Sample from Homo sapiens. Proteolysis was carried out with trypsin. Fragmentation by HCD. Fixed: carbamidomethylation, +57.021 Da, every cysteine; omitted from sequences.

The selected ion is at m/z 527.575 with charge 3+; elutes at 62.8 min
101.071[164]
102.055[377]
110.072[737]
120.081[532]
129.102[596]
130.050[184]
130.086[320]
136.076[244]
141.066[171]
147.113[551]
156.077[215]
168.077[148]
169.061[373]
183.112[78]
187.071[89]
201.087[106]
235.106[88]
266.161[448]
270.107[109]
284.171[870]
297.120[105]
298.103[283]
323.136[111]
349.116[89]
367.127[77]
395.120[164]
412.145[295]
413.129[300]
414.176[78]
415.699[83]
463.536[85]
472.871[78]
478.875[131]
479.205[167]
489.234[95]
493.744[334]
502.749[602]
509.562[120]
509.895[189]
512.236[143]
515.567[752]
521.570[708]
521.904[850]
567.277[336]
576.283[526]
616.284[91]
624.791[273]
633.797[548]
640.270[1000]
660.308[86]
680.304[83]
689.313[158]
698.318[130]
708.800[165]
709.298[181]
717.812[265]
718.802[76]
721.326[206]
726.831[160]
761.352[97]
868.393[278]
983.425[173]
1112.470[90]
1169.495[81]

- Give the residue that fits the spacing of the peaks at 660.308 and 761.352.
  gap=101.044; residue=threonine (T); residue mass=101.048

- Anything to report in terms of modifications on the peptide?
  None to report.

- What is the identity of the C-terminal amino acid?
  Lysine, i.e. K.

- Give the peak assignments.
  b11-H2O(2+) (640.270), y2 (284.171), precursor-NH3(3+) (521.904), imm. H (110.072), precursor-H2O(3+) (521.570), y8(2+) (502.749), y1-H2O (129.102), y1 (147.113), y10(2+) (633.797), imm. F (120.081), y9(2+) (576.283), y2-H2O (266.161), imm. E (102.055), b2-NH3 (169.061), y9-H2O(2+) (567.277), y8-H2O(2+) (493.744), y1-NH3 (130.086), b4-NH3 (413.129), b4-H2O (412.145), b3-NH3 (298.103), y10-H2O(2+) (624.791), b12(2+) (717.812), b12-NH3(2+) (709.298), b12-H2O(2+) (708.800), a1 (101.071), y12(2+) (726.831), y11-H2O(2+) (689.313), b2-H2O (168.077), y11(2+) (698.318), b3-H2O (297.120), y6 (761.352), internal GE (187.071), internal FS (235.106), y5 (660.308)

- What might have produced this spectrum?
    QGEDFSRTFNDHK - 99%

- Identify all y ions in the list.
  y1, y2, y5, y6, y8, y9, y10, y11 and y12.

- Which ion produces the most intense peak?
  Assignment for m/z 640.270: b11-H2O(2+), i.e. the first 11 residues (QGEDFSRTFND), charge 2+ after loss of water.

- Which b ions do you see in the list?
  b12.